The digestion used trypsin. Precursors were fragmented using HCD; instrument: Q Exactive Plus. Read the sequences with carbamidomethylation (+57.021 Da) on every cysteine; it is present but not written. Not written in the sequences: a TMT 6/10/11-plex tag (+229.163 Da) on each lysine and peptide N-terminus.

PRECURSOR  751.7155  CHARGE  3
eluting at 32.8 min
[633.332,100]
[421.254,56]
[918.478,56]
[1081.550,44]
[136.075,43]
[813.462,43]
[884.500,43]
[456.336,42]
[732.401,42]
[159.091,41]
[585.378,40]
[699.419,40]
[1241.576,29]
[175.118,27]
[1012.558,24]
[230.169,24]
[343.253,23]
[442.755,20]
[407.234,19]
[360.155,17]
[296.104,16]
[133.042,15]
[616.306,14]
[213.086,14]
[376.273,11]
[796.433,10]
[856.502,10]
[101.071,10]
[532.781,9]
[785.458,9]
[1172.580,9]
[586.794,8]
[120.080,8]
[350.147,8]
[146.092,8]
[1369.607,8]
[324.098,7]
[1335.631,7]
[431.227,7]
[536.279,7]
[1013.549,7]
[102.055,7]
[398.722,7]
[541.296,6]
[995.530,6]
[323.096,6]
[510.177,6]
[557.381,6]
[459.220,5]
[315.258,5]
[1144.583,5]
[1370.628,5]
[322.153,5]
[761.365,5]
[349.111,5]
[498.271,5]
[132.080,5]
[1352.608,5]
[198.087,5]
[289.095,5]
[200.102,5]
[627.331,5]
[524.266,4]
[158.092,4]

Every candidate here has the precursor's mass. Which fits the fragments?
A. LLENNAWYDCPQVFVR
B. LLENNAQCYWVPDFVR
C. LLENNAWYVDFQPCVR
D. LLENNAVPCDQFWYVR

Answer: B
b and y ions matched in the spectrum: 8 for A, 16 for B, 7 for C and 7 for D.

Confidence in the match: 99%
Marked peaks:
m/z 633.332: y5
m/z 421.254: y3
m/z 918.478: y7
m/z 1081.550: y8
m/z 136.075: imm Y
m/z 813.462: b5
m/z 884.500: b6
m/z 456.336: b2
m/z 732.401: y6
m/z 159.091: imm W
m/z 585.378: b3
m/z 699.419: b4
m/z 1241.576: y9
m/z 175.118: y1
m/z 1012.558: b7
m/z 230.169: cleaved tag
m/z 343.253: b1
m/z 360.155: int PDF
m/z 296.104: int CY-28
m/z 133.042: imm C(cam)
m/z 616.306: y5-17
m/z 213.086: int PD
m/z 796.433: b5-17
m/z 856.502: a6
m/z 101.071: imm Q
m/z 1172.580: b8
m/z 120.080: imm F
m/z 350.147: int YW
m/z 324.098: int CY
m/z 536.279: y4
m/z 102.055: imm E
m/z 995.530: b7-17
m/z 510.177: int CYW
m/z 557.381: a3
m/z 459.220: int VPDF
m/z 315.258: a1
m/z 322.153: int YW-28
m/z 1352.608: y10-17
m/z 289.095: int QC
m/z 200.102: int AQ
m/z 158.092: y1-17